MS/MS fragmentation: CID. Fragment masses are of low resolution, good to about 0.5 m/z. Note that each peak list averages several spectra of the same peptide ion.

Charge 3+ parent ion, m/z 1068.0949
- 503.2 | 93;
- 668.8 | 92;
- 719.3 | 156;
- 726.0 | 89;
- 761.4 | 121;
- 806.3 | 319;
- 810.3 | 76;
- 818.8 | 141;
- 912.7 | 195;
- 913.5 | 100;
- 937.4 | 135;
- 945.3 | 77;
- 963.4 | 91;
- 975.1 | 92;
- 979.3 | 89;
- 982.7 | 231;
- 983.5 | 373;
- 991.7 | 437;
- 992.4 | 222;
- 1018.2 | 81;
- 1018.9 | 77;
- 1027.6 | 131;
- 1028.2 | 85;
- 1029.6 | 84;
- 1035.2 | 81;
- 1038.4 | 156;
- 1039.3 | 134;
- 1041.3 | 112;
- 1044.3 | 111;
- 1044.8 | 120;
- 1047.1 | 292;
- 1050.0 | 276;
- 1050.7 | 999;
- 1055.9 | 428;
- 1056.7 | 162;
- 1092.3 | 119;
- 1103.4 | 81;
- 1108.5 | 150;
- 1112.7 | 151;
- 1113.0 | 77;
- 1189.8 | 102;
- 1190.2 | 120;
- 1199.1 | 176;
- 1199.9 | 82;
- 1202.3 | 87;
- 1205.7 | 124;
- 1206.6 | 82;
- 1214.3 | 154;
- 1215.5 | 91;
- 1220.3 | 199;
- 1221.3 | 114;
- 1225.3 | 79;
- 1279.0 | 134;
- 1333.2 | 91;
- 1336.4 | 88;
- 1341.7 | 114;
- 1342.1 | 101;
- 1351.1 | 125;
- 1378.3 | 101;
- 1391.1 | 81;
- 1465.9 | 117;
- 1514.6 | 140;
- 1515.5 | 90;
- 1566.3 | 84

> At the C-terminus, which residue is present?
Arginine (R)

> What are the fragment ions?
y4 503.2 | y6 719.3 | y7 806.3 | y8 937.4 | y10 1108.5 | y13 1336.4 | y13 2+ 668.8 | y14 2+ 726.0 | y15 2+ 761.4 | y16 2+ 818.8 | y18 2+ 912.7 | y19 2+ 963.4 | y20 2+ 991.7 | y21 2+ 1027.6 | y22 2+ 1055.9 | y23 2+ 1112.7 | y26 2+ 1279.0 | y28 2+ 1351.1 | y30 2+ 1465.9 | b10 979.3 | b11 1092.3 | b26 2+ 1199.1 | b32 2+ 1514.6

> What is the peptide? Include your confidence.
NASNDGSEGM[+15.9949]LGAGTGMDANGGNGNMSSEEQAR - 99%